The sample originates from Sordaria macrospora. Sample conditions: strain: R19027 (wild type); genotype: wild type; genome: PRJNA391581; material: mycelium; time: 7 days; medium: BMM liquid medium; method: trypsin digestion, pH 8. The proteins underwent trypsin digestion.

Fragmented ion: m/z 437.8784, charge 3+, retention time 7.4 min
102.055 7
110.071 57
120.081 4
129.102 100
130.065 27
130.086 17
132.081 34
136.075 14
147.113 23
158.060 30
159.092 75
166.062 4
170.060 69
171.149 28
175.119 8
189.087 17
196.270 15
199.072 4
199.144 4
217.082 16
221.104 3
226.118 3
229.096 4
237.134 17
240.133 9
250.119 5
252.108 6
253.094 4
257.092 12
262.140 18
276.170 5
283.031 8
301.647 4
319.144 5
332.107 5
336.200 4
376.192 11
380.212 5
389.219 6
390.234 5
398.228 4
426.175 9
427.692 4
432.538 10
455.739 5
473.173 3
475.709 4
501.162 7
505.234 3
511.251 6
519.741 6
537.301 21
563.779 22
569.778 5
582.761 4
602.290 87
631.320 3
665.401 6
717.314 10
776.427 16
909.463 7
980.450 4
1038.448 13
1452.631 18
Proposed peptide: WSEDEKFKDK, 0.99
Mods: none
Chemical formula: C59H86N14O20
Precursor error: -0.7 ppm
Cleavages seen: 6 of 9
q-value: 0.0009
Protein match: Thioredoxin domain-containing protein (SMACR_04684, A0A8S8ZNI7)
Protein positions: 81-90
Observed mass: 1310.613 Da
Interpreted peaks: {"147.11": "y1 +K", "262.14": "y2 +D", "390.23": "y3 +K", "537.30": "y4 +F", "665.40": "y5 +K", "909.46": "y7 +DE", "129.10": "y1-H2O", "130.09": "y1-NH3", "776.43": "y6-H2O", "511.25": "y8-NH3++", "332.11": "internal SED", "102.06": "E immonium", "120.08": "F immonium", "159.09": "W immonium"}
Another precursor seems to contribute: VVVHNYPSHDPESNR [z=4] - y1 175.12, b2 199.14, y3 376.19, y4 505.23, y5 602.29, y6 717.31, y12 1452.63